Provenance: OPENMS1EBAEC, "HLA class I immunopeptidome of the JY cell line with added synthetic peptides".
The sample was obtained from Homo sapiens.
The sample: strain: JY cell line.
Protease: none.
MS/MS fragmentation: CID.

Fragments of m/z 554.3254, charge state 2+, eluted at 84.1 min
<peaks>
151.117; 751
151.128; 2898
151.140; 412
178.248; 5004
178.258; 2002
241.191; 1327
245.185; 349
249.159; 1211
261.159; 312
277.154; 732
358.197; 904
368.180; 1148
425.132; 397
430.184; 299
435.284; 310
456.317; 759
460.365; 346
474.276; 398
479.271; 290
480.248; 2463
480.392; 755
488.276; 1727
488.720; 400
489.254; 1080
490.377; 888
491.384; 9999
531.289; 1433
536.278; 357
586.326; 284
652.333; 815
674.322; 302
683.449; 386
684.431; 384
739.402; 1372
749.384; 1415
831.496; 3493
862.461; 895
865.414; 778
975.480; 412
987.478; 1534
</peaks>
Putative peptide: YLFDLPLKV
Posterior probability: 99%
Also possible: none
PTMs: none
Formula: C56H86N10O13
Theoretical neutral mass: 1106.6376 Da
Mass error: -1.2 ppm
Matched intensity: 19%
Measured neutral mass: 1106.636 Da
Order taken from the database: Y1-L2, D4-L5, K8-V9
Annotation: y7 at 831.50, b6 at 749.38, a2 at 249.16, b7 at 862.46, b5 at 652.33, y4 at 456.32, b2 at 277.15, y6 at 684.43